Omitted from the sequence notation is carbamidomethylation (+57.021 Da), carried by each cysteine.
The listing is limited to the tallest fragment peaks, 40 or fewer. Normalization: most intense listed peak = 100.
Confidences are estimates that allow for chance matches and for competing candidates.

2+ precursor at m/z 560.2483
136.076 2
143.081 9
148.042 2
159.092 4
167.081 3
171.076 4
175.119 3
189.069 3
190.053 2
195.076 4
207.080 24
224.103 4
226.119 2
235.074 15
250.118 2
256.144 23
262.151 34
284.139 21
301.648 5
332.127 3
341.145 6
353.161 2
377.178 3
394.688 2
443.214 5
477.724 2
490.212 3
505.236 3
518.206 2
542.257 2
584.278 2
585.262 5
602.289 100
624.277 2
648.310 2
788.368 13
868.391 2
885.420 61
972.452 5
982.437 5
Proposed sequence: M[Oxidation]SPWPQDSR
Reliability: 0.99
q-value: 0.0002
Annotation: 159.092 = imm(W) | 171.076 = b2-CH4SO | 175.119 = y1 | 207.080 = a2 | 226.119 = internal PQ | 235.074 = b2 | 256.144 = internal PW-CO | 262.151 = y2 | 284.139 = internal PW | 301.648 = y5 2+ | 332.127 = b3 | 341.145 = internal PQD | 377.178 = y3 | 394.688 = y6 2+ | 443.214 = y7 2+ | 477.724 = y8-H2O 2+ | 490.212 = a4 | 505.236 = y4 | 518.206 = b4 | 584.278 = y5-H2O | 585.262 = y5-NH3 | 602.289 = y5 | 624.277 = internal PWPQD | 788.368 = y6 | 868.391 = y7-NH3 | 885.420 = y7 | 972.452 = y8

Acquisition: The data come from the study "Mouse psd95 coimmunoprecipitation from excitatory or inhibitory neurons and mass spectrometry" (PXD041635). Source species: Mus musculus. Experimental condition: genotype: PSD95-GFP knock-in, Cre in vGAT inhibitory neurons; neuron type: inhibitory; extract: GFP nanobody pull-down of PSD95 complexes. The digesting enzyme was trypsin. The instrument was LTQ, and the fragmentation method was HCD.